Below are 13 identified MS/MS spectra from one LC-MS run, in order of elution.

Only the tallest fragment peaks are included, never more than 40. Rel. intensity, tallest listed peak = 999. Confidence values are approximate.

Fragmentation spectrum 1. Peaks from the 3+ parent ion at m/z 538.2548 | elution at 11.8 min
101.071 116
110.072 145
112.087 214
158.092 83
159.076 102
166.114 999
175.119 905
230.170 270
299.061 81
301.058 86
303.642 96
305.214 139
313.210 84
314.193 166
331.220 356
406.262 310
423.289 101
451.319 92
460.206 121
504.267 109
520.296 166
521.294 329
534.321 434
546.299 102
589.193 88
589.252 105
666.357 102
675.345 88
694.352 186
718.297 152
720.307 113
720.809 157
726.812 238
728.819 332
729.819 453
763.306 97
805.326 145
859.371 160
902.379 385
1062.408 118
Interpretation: (tmtpro)-TQC(cam)PSEC(cam)DRR, 0.99
Peak identities:
- y2 2+, 166.11
- y1, 175.12
- b2, 534.32
- y7-NH3, 902.38
- y2, 331.22
- b1, 406.26
- imm(R-NH3), 112.09
- b3, 694.35
- y2-NH3, 314.19
- y5-NH3, 718.30
- y6-NH3, 805.33
- intact tag, 305.21
- y7 2+, 460.21
- y8-NH3, 1062.41
- imm(Q), 101.07
- y4-NH3, 589.25
- a3, 666.36
- y4 2+, 303.64
- PSEC(cam)D internal, 589.19
- y2-H2O, 313.21
- y1-NH3, 158.09

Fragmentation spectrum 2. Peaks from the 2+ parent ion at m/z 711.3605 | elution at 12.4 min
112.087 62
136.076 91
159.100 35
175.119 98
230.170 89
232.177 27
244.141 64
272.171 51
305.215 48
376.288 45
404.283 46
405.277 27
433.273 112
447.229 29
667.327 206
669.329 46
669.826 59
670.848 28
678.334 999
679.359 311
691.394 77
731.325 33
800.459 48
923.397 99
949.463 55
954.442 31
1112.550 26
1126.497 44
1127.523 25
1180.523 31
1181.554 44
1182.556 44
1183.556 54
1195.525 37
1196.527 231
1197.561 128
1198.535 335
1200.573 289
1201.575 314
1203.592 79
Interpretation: (tmtpro)-VATDHM(ox)GQSR, 0.90
Peak identities:
- parent-CH4SO 2+, 679.36
- y6-CH4SO, 667.33
- y1, 175.12
- b4, 691.39
- y2-H2O, 244.14
- imm(R-NH3), 112.09
- intact tag, 305.22
- b1, 404.28
- a1, 376.29
- y6, 731.33
- y9-CH4SO, 954.44
- y4, 447.23

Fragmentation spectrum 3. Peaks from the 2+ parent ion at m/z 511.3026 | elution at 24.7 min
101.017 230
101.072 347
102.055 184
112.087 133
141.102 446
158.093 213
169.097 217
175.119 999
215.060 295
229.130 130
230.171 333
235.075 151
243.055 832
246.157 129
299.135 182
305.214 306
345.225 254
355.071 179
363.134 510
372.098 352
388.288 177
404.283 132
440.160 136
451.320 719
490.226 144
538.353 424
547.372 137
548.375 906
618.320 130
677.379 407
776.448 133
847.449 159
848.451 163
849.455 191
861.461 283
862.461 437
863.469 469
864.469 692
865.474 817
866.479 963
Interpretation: (tmtpro)-VGSEVAR, 0.90
Peak identities:
- y1, 175.12
- b4, 677.38
- intact tag, 305.21
- y3, 345.23
- y1-NH3, 158.09
- imm(E), 102.06
- imm(R-NH3), 112.09
- b5, 776.45
- b1, 404.28
- y2-NH3, 229.13
- y6, 618.32
- y2, 246.16

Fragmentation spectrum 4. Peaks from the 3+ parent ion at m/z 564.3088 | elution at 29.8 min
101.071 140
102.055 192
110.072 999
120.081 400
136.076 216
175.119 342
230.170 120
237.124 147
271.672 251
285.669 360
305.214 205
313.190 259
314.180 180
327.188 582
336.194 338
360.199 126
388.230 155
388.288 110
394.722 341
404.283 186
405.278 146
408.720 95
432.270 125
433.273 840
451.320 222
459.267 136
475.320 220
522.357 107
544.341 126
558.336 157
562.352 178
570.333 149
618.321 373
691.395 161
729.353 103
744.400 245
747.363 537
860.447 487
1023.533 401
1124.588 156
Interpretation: (tmtpro)-VASEQQGEVVGQR, 0.99
Peak identities:
- y1, 175.12
- y7, 744.40
- b2, 475.32
- intact tag, 305.21
- imm(E), 102.06
- b1, 404.28
- b3, 562.35
- b4, 691.40
- y5, 558.34
- imm(Q), 101.07
- y4, 459.27
- y3, 360.20
- b3-H2O, 544.34

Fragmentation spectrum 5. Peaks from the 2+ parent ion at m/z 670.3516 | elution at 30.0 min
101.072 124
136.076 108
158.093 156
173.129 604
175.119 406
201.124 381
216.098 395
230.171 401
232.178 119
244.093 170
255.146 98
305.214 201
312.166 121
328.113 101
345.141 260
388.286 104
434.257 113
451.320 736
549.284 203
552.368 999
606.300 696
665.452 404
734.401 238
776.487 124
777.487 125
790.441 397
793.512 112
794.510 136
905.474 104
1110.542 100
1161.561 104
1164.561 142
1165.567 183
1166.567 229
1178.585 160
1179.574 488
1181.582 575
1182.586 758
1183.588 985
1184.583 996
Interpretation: (tmtpro)-SVQDYNGPR, 0.90
Peak identities:
- y5, 606.30
- y1, 175.12
- b4, 734.40
- b8 isotope, 1166.57
- intact tag, 305.21
- b8, 1165.57
- y1-NH3, 158.09
- imm(Q), 101.07
- y3-NH3, 312.17
- imm(Y), 136.08
- y2-NH3, 255.15

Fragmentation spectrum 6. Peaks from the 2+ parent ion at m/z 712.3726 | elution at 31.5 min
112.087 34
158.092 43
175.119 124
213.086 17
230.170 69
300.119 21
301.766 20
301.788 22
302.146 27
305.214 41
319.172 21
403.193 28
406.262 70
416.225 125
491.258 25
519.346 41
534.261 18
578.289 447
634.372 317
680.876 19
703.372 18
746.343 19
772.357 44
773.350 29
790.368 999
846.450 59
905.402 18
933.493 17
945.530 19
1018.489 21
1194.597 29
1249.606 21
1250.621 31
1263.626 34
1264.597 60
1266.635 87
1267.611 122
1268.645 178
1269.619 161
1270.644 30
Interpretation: (tmtpro)-TLDPDSATGSR, 0.99
Peak identities:
- y8, 790.37
- y6, 578.29
- b3, 634.37
- y1, 175.12
- b1, 406.26
- b5, 846.45
- y8-H2O, 772.36
- y1-NH3, 158.09
- intact tag, 305.21
- b2, 519.35
- imm(R-NH3), 112.09
- y8-NH3, 773.35
- y4-NH3, 403.19
- y3-NH3, 302.15
- y5, 491.26
- y10, 1018.49
- y3, 319.17
- PDS internal, 300.12
- y9, 905.40
- parent-H2O 2+, 703.37
- DP internal, 213.09
- b6, 933.49

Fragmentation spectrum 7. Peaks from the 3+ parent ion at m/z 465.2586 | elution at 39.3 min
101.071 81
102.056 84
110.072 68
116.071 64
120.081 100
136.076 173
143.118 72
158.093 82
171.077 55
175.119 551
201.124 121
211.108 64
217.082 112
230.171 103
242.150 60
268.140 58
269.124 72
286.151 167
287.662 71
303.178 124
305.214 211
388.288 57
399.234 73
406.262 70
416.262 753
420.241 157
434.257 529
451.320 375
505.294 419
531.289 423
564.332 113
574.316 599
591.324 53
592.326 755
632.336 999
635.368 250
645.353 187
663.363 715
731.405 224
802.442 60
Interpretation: (tmtpro)-EASAVTDLQR, 0.99
Peak identities:
- y5, 632.34
- b3, 592.33
- y3, 416.26
- b4, 663.36
- b3-H2O, 574.32
- y1, 175.12
- b1, 434.26
- y4, 531.29
- b2, 505.29
- a4, 635.37
- y6, 731.41
- intact tag, 305.21
- b4-H2O, 645.35
- y2-NH3, 286.15
- y2, 303.18
- VT internal, 201.12
- a3, 564.33
- TD internal, 217.08
- imm(E), 102.06
- y1-NH3, 158.09
- imm(Q), 101.07
- y3-NH3, 399.23
- a1, 406.26
- LQ internal, 242.15
- y7, 802.44

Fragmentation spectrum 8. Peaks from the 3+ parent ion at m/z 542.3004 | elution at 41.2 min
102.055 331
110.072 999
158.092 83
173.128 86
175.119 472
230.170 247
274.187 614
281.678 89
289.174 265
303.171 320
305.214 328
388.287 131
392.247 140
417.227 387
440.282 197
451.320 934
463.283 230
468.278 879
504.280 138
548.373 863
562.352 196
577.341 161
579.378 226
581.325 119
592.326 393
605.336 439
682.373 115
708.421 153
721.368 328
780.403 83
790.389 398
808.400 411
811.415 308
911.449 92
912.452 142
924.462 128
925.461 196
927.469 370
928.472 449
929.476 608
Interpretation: (tmtpro)-YHLDEDPK(tmtpro), 0.99
Peak identities:
- imm(H), 110.07
- y1, 451.32
- b1, 468.28
- y2, 548.37
- b2, 605.34
- b4 2+, 417.23
- imm(E), 102.06
- intact tag, 305.21
- b2 2+, 303.17
- a1, 440.28
- a2, 577.34

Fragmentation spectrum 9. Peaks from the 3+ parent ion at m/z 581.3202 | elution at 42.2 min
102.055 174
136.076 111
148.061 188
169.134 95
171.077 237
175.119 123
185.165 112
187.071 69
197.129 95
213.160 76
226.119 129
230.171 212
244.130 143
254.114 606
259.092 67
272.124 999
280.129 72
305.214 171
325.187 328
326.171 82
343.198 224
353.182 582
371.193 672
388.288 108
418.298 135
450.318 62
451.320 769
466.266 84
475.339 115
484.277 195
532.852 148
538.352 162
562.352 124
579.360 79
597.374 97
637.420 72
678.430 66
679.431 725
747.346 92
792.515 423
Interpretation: (tmtpro)-LVK(tmtpro)DESQGEE, 0.90
Peak identities:
- y1, 148.06
- imm(E), 102.06
- intact tag, 305.21
- b4 2+, 532.85
- b1, 418.30
- b3 2+, 475.34
- b5 2+, 597.37
- y2-H2O, 259.09

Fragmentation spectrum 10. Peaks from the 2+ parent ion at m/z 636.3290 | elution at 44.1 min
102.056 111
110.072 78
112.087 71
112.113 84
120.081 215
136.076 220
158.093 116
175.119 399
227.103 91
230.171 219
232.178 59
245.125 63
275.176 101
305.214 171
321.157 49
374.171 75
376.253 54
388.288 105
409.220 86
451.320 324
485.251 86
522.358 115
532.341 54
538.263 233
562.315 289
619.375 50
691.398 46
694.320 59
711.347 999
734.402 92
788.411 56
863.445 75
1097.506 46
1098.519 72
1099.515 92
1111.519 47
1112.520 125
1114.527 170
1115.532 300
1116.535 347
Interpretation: (tmtpro)-GGISDEFSR, 0.99
Peak identities:
- y1, 175.12
- y4, 538.26
- imm(F), 120.08
- intact tag, 305.21
- y1-NH3, 158.09
- imm(E), 102.06
- b5, 734.40
- y3, 409.22
- b6, 863.45
- imm(R-NH3), 112.09
- y2-NH3, 245.13
- b3, 532.34
- b4, 619.38

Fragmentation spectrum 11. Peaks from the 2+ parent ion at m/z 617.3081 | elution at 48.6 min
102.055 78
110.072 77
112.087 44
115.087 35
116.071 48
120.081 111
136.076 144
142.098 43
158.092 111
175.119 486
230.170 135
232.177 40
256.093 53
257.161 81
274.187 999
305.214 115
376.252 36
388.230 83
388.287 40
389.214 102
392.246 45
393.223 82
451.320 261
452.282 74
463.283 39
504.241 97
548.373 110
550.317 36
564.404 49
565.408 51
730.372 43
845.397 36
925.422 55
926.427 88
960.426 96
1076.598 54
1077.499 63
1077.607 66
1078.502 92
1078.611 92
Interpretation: (tmtpro)-FYDDDVR, 0.99
Peak identities:
- y2, 274.19
- y1, 175.12
- imm(Y), 136.08
- intact tag, 305.21
- imm(F), 120.08
- y1-NH3, 158.09
- y3, 389.21
- y4, 504.24
- b5, 960.43
- y2-NH3, 257.16
- b1, 452.28
- imm(R-NH3), 112.09
- b3, 730.37
- b4, 845.40

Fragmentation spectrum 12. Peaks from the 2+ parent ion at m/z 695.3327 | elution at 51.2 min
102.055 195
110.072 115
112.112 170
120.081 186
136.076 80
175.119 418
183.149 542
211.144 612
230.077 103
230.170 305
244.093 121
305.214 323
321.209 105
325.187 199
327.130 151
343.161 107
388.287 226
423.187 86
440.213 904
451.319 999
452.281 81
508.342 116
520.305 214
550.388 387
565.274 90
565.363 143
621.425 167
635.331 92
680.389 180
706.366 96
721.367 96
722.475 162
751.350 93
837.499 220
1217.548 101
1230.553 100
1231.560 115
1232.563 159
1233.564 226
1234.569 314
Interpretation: (tmtpro)-FEDENFER, 0.90
Peak identities:
- y1, 175.12
- intact tag, 305.21
- imm(E), 102.06
- imm(F), 120.08
- y4, 565.27
- b1, 452.28

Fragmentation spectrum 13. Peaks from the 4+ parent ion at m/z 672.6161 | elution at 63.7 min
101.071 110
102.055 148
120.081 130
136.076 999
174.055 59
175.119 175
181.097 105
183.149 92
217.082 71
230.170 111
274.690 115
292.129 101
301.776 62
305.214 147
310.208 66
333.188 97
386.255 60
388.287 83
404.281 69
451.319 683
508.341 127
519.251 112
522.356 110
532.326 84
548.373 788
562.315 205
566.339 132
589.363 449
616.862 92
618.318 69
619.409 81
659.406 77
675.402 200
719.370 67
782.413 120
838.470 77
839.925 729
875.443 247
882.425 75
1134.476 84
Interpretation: (tmtpro)-LREESVLTDTDDAVYQPK(tmtpro), 0.90
Peak identities:
- imm(Y), 136.08
- y2, 548.37
- b12 2+, 839.93
- y1, 451.32
- b13 2+, 875.44
- imm(E), 102.06
- intact tag, 305.21
- b7 2+, 566.34
- b11 2+, 782.41
- y2 2+, 274.69
- imm(Q), 101.07
- YQ internal, 292.13
- b8 2+, 616.86
- y3-NH3, 659.41
- ES internal, 217.08

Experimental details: The sample was sourced from Arabidopsis thaliana. The study asks how autophagy contributes to acquired thermotolerance in Arabidopsis lacking the HSP70 co-chaperone FES1a. atg7 and atg7 fes1a seedlings were heat-acclimated, exposed to lethal heat stress and allowed to recover for 24 h, with unstressed seedlings as controls, in three biological replicates. Proteomes were compared by TMT quantitative proteomics. Nine-day-old seedlings were lysed in SDT buffer, digested with trypsin by FASP, and 100 µg peptides per sample were TMT-labelled. The pooled peptides were fractionated and analysed by LC-MS/MS on a Q Exactive HF. The sample: material: seedlings; medium: MS solid medium. Proteolysis: trypsin. Spectra from Q Exactive HF, fragmentation method HCD.